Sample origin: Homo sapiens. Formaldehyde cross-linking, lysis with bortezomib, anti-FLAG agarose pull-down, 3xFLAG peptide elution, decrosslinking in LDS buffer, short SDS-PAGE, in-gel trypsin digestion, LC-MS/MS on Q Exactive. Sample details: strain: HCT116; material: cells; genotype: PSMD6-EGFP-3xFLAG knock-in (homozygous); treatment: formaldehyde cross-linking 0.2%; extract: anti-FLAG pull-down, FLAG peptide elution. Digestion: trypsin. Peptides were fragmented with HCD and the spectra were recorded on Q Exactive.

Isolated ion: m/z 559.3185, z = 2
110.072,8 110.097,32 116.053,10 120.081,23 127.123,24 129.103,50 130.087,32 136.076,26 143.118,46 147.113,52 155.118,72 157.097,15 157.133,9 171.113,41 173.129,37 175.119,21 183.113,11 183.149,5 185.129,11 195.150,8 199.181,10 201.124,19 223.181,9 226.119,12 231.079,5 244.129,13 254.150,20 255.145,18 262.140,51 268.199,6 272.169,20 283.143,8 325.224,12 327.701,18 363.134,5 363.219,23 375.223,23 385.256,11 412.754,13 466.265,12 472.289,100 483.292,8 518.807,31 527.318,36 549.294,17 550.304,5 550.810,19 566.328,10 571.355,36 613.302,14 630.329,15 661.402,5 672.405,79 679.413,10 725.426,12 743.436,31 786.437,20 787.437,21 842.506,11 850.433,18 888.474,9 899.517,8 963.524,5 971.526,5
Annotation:
* 147.113 = y1 +K
* 262.140 = y2 +D
* 375.223 = y3 +L
* 850.433 = y7
* 963.524 = y8 +L
* 155.118 = b1 +[Delta:H(2)C(2)]-K
* 268.199 = b2 +L
* 483.292 = b4 +SQ
* 630.329 = b5 +M[Oxidation]
* 971.526 = b8 +ILD
* 129.103 = y1-H2O
* 130.087 = y1-NH3
* 244.129 = y2-H2O
* 786.437 = y7-CH4SO
* 899.517 = y8-CH4SO
* 466.265 = b4-NH3
* 566.328 = b5-CH4SO
* 613.302 = b5-NH3
* 679.413 = b6-CH4SO
* 127.123 = a1
* 527.318 = prec-CH4SO 2+
* 550.810 = prec-NH3 2+
* 363.134 = int. SQM[Oxidation]
* 787.437 = y7-CH4SO isotope
Matches:
- [Delta:H(2)C(2)]-KLSQM[Oxidation]ILDK (confidence 85%)
Precursor mass error: +1.0 ppm
Explained intensity: 39%
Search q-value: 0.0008
Protein match: 26S proteasome non-ATPase regulatory subunit 11 (PSMD11, O00231)
Protein positions: 364-372
Organism: Homo sapiens
Neutral mass: 1116.622 Da
Order taken from the database: S3-Q4